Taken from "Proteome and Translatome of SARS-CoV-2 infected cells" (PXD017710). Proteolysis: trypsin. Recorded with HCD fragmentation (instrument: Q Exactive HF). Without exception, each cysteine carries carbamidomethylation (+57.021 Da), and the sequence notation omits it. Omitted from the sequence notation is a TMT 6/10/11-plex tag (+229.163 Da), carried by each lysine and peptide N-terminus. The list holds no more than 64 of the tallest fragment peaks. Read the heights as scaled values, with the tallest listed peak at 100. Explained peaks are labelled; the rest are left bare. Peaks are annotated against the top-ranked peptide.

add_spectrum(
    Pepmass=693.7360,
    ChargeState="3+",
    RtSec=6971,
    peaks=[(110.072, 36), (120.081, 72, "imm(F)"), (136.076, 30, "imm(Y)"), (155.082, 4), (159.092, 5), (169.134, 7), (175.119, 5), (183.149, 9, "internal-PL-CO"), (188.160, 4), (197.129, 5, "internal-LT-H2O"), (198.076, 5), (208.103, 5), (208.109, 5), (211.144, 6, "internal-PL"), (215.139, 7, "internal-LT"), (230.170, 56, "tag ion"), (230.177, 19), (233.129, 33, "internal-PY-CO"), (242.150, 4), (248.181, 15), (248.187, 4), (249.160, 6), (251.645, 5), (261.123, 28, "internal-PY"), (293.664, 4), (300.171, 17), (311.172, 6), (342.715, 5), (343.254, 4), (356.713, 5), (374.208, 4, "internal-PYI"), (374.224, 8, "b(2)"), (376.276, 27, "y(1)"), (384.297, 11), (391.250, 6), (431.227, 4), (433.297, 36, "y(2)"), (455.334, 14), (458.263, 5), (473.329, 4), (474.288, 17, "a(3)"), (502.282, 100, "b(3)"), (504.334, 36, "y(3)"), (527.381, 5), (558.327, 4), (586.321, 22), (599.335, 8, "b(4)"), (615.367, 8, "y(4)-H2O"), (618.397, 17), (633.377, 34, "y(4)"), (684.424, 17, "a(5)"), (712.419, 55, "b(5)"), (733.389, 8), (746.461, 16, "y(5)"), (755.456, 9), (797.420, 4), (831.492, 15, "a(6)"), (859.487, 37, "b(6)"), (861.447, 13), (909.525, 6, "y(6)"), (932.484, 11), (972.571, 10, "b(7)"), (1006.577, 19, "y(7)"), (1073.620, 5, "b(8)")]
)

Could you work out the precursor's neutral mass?
2078.186 Da, from (m/z − 1.00728) × 3.

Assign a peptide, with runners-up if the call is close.
1. SGQPLFLTPYIEAGK | 0.99

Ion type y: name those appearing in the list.
y1, y2, y3, y4, y5, y6 and y7.

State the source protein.
Probable serine carboxypeptidase CPVL (CPVL, Q9H3G5), residues 39 to 53.

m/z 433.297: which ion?
Peak m/z 433.297 -> y(2): the last 2 residues (GK), charge 1+.